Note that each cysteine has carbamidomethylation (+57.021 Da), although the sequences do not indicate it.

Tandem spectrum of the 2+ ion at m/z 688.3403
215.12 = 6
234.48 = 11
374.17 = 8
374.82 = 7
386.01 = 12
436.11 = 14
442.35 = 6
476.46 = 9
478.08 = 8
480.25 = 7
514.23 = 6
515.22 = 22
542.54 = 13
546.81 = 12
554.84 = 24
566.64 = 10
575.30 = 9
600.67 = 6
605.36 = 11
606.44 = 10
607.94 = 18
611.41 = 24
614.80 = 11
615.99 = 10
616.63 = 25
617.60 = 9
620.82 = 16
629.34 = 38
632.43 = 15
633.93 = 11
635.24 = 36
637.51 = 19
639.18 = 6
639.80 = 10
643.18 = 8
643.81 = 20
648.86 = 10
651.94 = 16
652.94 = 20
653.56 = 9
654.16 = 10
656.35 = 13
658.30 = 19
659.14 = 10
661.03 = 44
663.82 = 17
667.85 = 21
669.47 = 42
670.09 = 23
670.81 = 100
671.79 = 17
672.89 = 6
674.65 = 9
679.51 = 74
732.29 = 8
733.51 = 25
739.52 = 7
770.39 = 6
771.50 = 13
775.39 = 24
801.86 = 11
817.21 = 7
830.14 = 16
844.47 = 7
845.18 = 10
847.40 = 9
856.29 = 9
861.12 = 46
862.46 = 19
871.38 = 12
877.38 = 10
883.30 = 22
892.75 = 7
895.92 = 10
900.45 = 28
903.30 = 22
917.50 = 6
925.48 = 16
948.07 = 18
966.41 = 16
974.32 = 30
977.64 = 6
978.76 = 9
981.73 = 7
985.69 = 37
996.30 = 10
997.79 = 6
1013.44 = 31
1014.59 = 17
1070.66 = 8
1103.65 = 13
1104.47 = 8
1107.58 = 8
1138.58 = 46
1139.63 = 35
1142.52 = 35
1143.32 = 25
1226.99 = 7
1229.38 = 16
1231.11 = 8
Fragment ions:
- 605.36: y5
- 733.51: y6 +Q
- 861.12: y7 +Q
- 974.32: y8 +L
- 1103.65: y9 +E
- 515.22: b5
- 643.18: b6 +Q
- 771.50: b7 +Q
- 900.45: b8 +E
- 1013.44: b9 +L
- 1142.52: b10 +E
- 1229.38: b11 +S
- 844.47: y7-NH3
- 883.30: b8-NH3
- 374.17: a4
- 679.51: parent-H2O²⁺
- 1014.59: b9 13C
- 1104.47: y9 13C
- 1143.32: b10 13C
Likeliest peptide: GSQELQQELESK
Confidence: 99%
Modifications: none
Chemical formula: C56H94N16O24
Matched intensity: 26%
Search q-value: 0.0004
From protein: Uncharacterized protein (KP509_04G021100, A0A8T2UXX3)
Position in protein: 494-505
Taxon: Ceratopteris richardii
Residues whose order the peaks leave open: G1-Q3

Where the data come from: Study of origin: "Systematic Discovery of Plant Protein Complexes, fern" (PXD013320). Origin (species): Ceratopteris richardii. Recorded for this sample: run type: fraction series; material: frond extract; extract: native extract, size exclusion chromatography. The peptides come from proteins digested with trypsin. Spectra were acquired on Orbitrap Fusion. Fragment m/z values are accurate only to about 0.5.